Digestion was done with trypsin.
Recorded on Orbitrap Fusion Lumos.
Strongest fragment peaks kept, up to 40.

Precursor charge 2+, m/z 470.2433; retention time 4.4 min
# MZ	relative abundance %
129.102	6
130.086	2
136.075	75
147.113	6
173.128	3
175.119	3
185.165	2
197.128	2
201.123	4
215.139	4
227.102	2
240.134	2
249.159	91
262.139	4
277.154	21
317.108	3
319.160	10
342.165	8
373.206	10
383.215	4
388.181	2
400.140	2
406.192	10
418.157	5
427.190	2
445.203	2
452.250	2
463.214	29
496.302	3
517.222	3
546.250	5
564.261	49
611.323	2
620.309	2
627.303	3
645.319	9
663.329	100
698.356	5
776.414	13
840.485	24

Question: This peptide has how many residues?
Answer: It contains 9 residues.

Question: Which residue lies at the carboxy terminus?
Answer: Lysine, written K.

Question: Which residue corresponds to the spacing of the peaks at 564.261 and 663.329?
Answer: A gap of 99.068 fits valine (V), residue mass 99.068.

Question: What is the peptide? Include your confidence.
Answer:
1. YIVTGSGDK (99%)

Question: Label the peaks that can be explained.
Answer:
147.113,y1
262.139,y2
319.160,y3
406.192,y4
463.214,y5
564.261,y6
663.329,y7
776.414,y8
277.154,b2
129.102,y1-H2O
130.086,y1-NH3
388.181,y4-H2O
445.203,y5-H2O
546.250,y6-H2O
645.319,y7-H2O
249.159,a2
173.128,internal VT-CO
201.123,internal VT
317.108,internal GSGD
136.075,immonium Y

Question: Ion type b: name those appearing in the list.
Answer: b2.

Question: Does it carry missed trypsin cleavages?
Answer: No, none.